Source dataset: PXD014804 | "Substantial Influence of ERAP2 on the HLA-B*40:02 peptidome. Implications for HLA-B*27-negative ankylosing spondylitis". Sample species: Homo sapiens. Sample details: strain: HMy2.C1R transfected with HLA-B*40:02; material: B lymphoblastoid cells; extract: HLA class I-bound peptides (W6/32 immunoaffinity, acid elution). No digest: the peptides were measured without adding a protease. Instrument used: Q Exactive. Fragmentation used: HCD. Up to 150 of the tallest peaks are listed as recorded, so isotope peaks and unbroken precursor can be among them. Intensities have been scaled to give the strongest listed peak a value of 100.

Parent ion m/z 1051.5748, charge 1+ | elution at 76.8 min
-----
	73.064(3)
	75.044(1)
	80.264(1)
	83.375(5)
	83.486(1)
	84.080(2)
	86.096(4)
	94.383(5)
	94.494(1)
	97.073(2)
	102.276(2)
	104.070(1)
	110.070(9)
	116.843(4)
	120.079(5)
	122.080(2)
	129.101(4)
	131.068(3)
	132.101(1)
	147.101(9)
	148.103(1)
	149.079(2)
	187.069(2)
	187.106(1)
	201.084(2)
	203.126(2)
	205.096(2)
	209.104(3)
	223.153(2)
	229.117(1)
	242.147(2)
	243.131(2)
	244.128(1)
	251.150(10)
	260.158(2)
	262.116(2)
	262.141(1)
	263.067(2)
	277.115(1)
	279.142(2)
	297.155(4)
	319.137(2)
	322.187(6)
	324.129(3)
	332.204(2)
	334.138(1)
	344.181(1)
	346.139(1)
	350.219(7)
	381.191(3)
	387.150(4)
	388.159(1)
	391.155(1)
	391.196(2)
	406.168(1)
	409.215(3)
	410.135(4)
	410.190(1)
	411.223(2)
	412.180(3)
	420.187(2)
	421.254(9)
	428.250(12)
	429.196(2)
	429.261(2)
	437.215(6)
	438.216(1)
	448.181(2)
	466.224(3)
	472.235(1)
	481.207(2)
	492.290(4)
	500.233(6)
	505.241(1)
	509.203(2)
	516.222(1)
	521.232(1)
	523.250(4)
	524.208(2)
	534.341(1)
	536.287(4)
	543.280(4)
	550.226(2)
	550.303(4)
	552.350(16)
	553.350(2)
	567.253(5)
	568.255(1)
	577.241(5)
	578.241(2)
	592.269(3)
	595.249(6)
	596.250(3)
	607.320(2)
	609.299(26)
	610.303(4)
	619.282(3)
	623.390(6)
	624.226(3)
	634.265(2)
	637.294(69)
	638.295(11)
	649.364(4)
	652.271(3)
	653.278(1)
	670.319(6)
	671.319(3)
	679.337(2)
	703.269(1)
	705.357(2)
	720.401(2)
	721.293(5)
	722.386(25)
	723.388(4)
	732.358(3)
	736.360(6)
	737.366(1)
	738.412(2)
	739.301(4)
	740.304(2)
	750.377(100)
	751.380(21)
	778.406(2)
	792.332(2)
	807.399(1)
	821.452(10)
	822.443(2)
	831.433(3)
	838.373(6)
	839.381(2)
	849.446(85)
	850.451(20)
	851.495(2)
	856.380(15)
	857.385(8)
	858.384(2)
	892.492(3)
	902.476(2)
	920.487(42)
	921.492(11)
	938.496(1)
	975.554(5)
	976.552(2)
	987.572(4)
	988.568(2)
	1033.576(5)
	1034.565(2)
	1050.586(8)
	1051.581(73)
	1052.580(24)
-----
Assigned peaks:
132.101,y1
552.350,y5
623.390,y6
738.412,y7
851.495,y8
201.084,b2
429.196,b4
500.233,b5
637.294,b6
750.377,b7
849.446,b8
920.487,b9
720.401,y7-18
619.282,b6-18
732.358,b7-18
831.433,b8-18
902.476,b9-18
609.299,a6
722.386,a7
821.452,a8
892.492,a9
1033.576,precursor-18
1051.581,precursor
209.104,int. AH
223.153,int. HL-28
229.117,int. ID
243.131,int. EI
251.150,int. HL
322.187,int. AHL
324.129,int. DAH
350.219,int. HLV
421.254,int. AHLV
437.215,int. IDAH
86.096,L/I immonium
110.070,H immonium
438.216,int. IDAH iso1
553.350,y5 iso1
610.303,a6 iso1
638.295,b6 iso1
723.388,a7 iso1
751.380,b7 iso1
850.451,b8 iso1
921.492,b9 iso1
1052.580,precursor iso1
Rank 1: AEIDAHLVAL 0.99
Modified residues: none
Elemental formula: C47H78N12O15
Theoretical neutral mass: 1050.5710 Da
Precursor mass error: -3.3 ppm
Matched intensity: 69%
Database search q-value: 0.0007
Protein's organism: Homo sapiens
Residues whose order the peaks leave open: A1-E2